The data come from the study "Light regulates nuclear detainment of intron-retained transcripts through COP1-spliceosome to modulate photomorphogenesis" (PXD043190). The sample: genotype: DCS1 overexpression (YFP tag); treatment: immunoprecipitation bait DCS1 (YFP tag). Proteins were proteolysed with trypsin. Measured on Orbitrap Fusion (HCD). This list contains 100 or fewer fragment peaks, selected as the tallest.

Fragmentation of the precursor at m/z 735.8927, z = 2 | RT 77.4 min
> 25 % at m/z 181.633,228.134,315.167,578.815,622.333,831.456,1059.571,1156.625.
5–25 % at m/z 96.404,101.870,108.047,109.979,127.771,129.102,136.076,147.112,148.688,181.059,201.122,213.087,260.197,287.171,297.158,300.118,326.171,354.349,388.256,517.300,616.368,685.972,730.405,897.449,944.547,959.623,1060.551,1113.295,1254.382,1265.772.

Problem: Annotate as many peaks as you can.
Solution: y1 (147.112) | y2 (260.197) | y3 (388.256) | y4 (517.300) | y5 (616.368) | y6 (730.405) | y7 (831.456) | y8 (944.547) | y9 (1059.571) | y10 (1156.625) | y10(2+) (578.815) | y11(2+) (622.333) | b3 (228.134) | b4 (315.167) | y1-H2O (129.102) | b4-H2O (297.158) | a4 (287.171) | LS internal (201.122) | PD internal (213.087) | SPD internal (300.118) | PDL internal (326.171)

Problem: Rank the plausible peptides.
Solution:
1) GGLSPDLTNVEQIK (99%)

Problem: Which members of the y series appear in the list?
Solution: y1, y2, y3, y4, y5, y6, y7, y8, y9, y10 and y11.

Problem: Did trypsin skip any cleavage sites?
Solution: Count: 0.

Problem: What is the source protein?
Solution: Serine/threonine-protein phosphatase PP1 isozyme 2 (TOPP2, P48482), residues 180 to 193.

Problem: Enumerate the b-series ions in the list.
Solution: b3 and b4.